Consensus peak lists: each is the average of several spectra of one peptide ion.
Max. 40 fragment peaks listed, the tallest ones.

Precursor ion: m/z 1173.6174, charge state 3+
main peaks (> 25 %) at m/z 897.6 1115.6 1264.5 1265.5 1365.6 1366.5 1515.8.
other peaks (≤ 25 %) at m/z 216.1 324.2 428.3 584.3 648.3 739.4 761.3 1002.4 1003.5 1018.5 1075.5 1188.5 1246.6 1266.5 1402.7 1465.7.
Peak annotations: y(10)^2+ = 584.3, y(5) = 648.3, y(16)^2+ = 897.6, y(18)^2+ = 1002.4, b(11) = 1018.5, b(12) = 1075.5, y(20)^2+ = 1115.6, b(13) = 1188.5, y(11)-H2O = 1246.6, y(11) = 1264.5, y(11) isotope = 1265.5, y(12) = 1365.6, y(12) isotope = 1366.5, b(15) = 1402.7, b(16) = 1515.8
Proposed peptide: DVSVPVVGGHAGITILPLLSQ[Deamidated]VTPPSSFTQDETR
Probability correct: 0.60
Next best: DVSVPVVGGHAGITILPLLSQVTPPSSFTQ[Deamidated]DETR (confidence 0.30)

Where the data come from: The sample derives from Zea mays. Peptides were fragmented with HCD. Fragment masses are of low resolution, good to about 0.5 m/z.